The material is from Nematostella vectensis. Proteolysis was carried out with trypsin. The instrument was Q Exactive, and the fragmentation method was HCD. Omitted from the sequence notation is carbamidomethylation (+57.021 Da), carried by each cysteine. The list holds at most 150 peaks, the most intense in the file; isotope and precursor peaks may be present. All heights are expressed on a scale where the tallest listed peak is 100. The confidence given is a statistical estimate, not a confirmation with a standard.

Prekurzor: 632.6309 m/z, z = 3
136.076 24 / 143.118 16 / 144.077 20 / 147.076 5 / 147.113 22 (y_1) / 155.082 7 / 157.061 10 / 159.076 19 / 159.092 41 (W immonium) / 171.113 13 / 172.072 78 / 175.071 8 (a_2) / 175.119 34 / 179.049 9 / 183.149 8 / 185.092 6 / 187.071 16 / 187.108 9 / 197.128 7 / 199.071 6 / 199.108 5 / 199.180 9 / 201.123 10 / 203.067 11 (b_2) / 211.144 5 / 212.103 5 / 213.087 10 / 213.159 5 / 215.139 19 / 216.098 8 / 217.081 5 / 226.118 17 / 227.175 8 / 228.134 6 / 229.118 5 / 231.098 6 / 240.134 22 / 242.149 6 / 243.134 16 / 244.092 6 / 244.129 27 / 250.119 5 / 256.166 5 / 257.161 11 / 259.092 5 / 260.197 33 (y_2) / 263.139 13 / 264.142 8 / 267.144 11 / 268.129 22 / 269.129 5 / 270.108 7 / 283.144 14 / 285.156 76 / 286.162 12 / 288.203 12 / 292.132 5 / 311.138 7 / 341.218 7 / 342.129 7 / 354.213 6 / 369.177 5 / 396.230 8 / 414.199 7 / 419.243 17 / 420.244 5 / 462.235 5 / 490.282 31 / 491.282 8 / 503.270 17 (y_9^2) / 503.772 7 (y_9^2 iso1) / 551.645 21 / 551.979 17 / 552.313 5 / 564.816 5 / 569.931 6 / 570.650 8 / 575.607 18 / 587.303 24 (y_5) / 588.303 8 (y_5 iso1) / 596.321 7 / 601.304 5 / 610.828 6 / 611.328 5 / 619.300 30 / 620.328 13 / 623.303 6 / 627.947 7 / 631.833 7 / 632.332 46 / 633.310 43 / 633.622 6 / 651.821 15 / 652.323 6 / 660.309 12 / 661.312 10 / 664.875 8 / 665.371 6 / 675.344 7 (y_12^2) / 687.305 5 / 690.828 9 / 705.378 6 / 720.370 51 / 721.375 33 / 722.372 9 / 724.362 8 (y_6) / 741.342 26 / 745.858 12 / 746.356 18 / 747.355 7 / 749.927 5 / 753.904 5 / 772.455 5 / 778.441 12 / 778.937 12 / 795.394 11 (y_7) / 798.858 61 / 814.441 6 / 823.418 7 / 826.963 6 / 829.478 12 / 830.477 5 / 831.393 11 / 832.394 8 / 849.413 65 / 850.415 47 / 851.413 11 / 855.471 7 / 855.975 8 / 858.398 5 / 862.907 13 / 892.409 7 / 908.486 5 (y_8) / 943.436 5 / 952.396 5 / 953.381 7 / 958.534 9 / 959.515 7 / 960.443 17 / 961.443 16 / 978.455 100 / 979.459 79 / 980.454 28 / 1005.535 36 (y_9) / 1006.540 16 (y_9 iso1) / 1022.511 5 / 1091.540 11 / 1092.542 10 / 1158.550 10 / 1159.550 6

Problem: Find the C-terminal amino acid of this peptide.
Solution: Lysine, i.e. K.

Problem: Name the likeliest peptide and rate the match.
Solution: SDNTESAWPLAHPDDLK
Confidence: very strong, 99%

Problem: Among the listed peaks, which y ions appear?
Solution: y1, y2, y5, y6, y7, y8, y9 and y12.

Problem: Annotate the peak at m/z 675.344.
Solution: The peak at m/z 675.344 comes from y_12^2, that is, the last 12 residues (SAWPLAHPDDLK), charge 2+.

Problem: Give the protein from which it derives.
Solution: OCIA domain-containing protein (NEMVEDRAFT_v1g199578, A7RN54), residues 148 to 164 (other genes whose proteins hold it: 1).